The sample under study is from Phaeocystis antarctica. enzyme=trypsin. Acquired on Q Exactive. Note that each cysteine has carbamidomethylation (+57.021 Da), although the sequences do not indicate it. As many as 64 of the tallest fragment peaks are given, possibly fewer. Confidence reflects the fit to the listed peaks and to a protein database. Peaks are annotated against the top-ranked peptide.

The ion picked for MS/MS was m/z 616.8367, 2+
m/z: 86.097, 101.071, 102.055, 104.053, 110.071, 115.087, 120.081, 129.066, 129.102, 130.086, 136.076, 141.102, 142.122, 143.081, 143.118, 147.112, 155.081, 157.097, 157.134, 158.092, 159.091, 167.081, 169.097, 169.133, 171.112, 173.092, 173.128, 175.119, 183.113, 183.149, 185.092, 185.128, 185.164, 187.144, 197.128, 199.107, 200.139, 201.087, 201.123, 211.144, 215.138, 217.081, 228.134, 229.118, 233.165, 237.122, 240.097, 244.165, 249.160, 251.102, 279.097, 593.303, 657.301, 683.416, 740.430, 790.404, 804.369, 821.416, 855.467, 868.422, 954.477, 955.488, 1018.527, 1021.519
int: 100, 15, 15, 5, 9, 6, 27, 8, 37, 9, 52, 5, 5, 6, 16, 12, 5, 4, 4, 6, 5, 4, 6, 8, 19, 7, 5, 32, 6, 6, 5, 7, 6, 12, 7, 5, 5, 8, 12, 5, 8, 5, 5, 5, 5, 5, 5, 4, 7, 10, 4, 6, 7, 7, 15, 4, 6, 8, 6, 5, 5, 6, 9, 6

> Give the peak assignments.
175.119 is y1 +R, 683.416 is y6, 740.430 is y7 +G, 855.467 is y8 +D, 1018.527 is y9 +Y, 215.138 is b2 +LT, 158.092 is y1-17, 197.128 is b2-18, 187.144 is a2, 86.097 is imm L/I, 101.071 is imm Q, 136.076 is imm Y

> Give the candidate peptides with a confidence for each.
LTYDGPLAVQR (near certain, 99%)

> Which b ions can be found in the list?
b2.

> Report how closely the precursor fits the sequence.
Calculation gives m/z 616.8353, hence an error of +2.2 ppm.